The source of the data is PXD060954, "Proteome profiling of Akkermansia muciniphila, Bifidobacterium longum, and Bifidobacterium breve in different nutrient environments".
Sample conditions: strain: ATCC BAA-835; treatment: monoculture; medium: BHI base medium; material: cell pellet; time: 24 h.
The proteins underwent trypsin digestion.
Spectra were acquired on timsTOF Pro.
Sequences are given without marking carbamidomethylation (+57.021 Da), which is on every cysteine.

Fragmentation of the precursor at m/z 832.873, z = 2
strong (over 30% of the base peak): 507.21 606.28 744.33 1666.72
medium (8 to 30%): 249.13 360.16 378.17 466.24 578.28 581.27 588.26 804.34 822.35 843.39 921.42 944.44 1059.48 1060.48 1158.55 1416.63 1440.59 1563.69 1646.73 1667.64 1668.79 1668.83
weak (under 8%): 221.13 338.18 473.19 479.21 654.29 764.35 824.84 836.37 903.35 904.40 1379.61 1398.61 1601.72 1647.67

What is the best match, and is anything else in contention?
TFEEVDTVYDQYR
P(correct): 99%
Also possible: n/a

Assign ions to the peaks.
221.13 is a2, 249.13 is b2, 338.18 is y2, 360.16 is b3-H2O, 378.17 is b3, 466.24 is y3, 473.19 is EEVD internal, 479.21 is a4, 507.21 is b4, 578.28 is a5, 581.27 is y4, 588.26 is b5-H2O, 606.28 is b5, 744.33 is y5, 804.34 is b7-H2O, 822.35 is b7, 843.39 is y6, 921.42 is b8, 944.44 is y7, 1059.48 is y8, 1158.55 is y9, 1398.61 is y11-H2O, 1416.63 is y11, 1563.69 is y12

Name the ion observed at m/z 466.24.
The signal at m/z 466.24 is annotated y3: the last 3 residues (QYR), charge 1+.

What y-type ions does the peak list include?
y2, y3, y4, y5, y6, y7, y8, y9, y11 and y12.

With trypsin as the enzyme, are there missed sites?
No, none.